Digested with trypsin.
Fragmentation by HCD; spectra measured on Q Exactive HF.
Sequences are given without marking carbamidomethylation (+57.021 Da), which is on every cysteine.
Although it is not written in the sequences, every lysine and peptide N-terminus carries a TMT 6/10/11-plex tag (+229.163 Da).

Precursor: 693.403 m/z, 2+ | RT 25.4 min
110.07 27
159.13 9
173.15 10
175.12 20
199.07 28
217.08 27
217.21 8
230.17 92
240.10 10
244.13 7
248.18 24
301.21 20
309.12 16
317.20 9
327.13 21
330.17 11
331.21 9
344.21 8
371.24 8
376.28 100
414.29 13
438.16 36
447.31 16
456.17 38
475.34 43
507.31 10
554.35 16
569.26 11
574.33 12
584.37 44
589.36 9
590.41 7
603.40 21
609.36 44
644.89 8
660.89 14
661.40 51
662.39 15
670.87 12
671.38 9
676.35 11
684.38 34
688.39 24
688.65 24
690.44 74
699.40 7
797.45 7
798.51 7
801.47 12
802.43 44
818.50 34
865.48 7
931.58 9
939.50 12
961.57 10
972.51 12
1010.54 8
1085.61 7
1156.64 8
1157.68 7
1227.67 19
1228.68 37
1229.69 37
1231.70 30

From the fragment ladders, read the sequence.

The precursor's neutral mass is 1384.791 Da, given m/z 693.403 and charge 2+.

y series from the C-terminal end, starting value H2O + H+ (19.018):
y1 376.28: +357.26 = K(+229.16)
y2 447.31: +71.03 = A
y3 584.37: +137.06 = H
y4 699.40: +115.03 = D
y6 972.51: +273.11 = possibly C(+57.02) + L/I, or S + W (order not shown)
y7 1085.61: +113.10 = L/I
The gap from the last y ion to the whole peptide (MH+) is 300.19, which corresponds to A with the terminal +229.16

The b ions, taken from the N-terminus, build up from a proton (1.007):
b1 301.21: +300.20 = A with the terminal +229.16
b2 414.29: +113.08 = L/I
b3 574.33: +160.04 = C(+57.02)
b5 802.43: +228.10 = possibly D + L/I, or E + V, or M + P, or N + N (order not shown)
b6 939.50: +137.07 = H
b7 1010.54: +71.04 = A
Between the last b ion and the whole peptide (MH+ - H2O): 357.25 = K(+229.16)

Across the two ladders, b 574.33 to the complement of y 699.40: 113.08 = L/I

The peptide matched here is AICLDHAK; its mass is calculated as 1384.790 Da. The masses do not tell L from I, so that choice is not read from the ladders.

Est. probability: 99%
Explained peaks:
mz,ion
110.07,immonium H
230.17,cleaved tag
301.21,b_1
376.28,y_1
414.29,b_2
447.31,y_2
574.33,b_3
584.37,y_3
699.40,y_4
802.43,b_5
939.50,b_6
972.51,y_6
1010.54,b_7
1085.61,y_7